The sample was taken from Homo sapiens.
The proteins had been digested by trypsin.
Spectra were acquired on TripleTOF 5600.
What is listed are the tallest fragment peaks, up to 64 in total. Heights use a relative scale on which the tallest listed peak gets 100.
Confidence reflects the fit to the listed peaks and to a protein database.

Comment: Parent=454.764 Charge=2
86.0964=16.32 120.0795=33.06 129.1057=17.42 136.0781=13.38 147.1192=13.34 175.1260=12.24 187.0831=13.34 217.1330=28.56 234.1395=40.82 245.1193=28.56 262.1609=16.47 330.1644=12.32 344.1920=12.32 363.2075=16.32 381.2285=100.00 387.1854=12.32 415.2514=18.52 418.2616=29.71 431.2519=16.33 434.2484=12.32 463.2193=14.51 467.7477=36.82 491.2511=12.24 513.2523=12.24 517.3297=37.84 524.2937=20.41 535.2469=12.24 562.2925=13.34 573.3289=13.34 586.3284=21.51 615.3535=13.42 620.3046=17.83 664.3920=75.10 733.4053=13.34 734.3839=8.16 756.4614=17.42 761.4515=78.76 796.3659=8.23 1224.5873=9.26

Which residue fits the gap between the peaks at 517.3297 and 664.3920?
The observed gap, 147.0623, agrees with the residue mass of phenylalanine (F), 147.0684.

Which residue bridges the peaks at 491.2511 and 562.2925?
The difference is 71.0414, which corresponds to alanine (A), residue mass 71.0371.

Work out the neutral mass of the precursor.
Computed: 907.513 Da. Method: (m/z − 1.00728) × 2.

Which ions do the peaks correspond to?
immonium L/I: 86.0964
immonium F: 120.0795
a2: 217.1330
y2: 234.1395
internal-PFV: 344.1920
y7(2+): 381.2285
y4: 418.2616
b4: 491.2511
y5: 517.3297
b5: 562.2925
y6: 664.3920
y7: 761.4515

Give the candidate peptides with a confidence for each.
FPFVALSK
Confidence: confident, 99%

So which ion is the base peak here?
Peak at m/z 381.2285, assigned y7(2+): the last 7 residues (PFVALSK), charge 2+.

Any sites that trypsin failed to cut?
There are none.